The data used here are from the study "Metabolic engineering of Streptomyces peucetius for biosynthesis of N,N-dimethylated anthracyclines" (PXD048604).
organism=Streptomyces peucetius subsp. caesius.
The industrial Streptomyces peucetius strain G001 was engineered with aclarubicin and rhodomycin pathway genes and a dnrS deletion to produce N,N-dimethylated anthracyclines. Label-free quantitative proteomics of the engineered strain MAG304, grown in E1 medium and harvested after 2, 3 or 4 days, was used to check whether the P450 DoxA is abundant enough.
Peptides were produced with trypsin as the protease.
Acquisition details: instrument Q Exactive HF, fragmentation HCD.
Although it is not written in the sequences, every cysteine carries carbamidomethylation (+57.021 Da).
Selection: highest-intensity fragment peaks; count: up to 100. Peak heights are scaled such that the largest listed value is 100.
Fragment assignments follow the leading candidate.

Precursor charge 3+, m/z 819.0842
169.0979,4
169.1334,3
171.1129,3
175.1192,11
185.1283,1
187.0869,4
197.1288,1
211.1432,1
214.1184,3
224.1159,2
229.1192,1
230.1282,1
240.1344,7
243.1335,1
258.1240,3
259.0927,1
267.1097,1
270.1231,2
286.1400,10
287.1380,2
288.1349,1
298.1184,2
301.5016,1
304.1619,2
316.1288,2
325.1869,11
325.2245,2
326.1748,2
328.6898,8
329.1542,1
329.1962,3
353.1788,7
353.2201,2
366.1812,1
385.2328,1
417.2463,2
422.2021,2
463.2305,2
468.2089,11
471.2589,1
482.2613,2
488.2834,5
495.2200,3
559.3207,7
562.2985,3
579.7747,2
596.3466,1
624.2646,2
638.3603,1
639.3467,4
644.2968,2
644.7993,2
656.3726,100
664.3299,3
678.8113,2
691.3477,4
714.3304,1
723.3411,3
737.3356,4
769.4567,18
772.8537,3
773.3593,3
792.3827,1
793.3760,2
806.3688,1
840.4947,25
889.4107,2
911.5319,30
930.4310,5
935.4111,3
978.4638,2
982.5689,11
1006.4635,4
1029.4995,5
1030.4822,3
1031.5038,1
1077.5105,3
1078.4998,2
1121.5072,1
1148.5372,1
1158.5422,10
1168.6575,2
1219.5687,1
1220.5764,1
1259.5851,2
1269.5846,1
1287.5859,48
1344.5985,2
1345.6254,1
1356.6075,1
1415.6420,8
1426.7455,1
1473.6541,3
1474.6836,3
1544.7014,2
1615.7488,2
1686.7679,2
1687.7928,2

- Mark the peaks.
  int(PA)	169.0979
int(PV-CO)	169.1334
int(GL)	171.1129
y1	175.1192
int(AL)	185.1283
int(PV)	197.1288
int(LP)	211.1432
int(AAA)	214.1184
int(LD)	229.1192
int(WA-CO)	230.1282
int(PAA)	240.1344
int(LE)	243.1335
int(WA)	258.1240
int(EE)	259.0927
int(EH)	267.1097
int(GLD)	286.1400
y2-NH3	287.1380
int(EW-CO)	288.1349
int(EW-H2O)	298.1184
y2	304.1619
int(EW)	316.1288
a4	325.1869
y6 2+	328.6898
b4	353.1788
int(AALP)	353.2201
y7 2+	385.2328
y3	417.2463
int(PVEH)	463.2305
b5	468.2089
y4-NH3	471.2589
int(PAALE)	482.2613
y4	488.2834
int(EHVE)	495.2200
y5	559.3207
int(PVEHV)	562.2985
b11 2+	579.7747
y6-H2O	638.3603
y6-NH3	639.3467
b12 2+	644.2968
b12 2+ M+1	644.7993
y6	656.3726
b7	664.3299
b13 2+	737.3356
y7	769.4567
b14 2+	772.8537
b14 2+ M+1	773.3593
b8	793.3760
y8	840.4947
y9	911.5319
b9	930.4310
y10	982.5689
b10	1029.4995
b11	1158.5422
y11	1168.6575
a12	1259.5851
b12-H2O	1269.5846
b12	1287.5859
y13	1426.7455
b13	1473.6541
b14	1544.7014
b15	1615.7488
b16	1686.7679

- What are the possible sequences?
  (pyro)-QAGLDPVEHVEEWAAALPAALER
Probability: 0.99
Alternative assignments: none

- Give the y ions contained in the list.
  y1, y2, y3, y4, y5, y6, y7, y8, y9, y10, y11 and y13.

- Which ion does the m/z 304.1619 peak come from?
  Peak at m/z 304.1619, assigned y2: the last 2 residues (ER), charge 1+.

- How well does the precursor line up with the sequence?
  The calculated value is m/z 819.0799, and the resulting error is +5.2 ppm.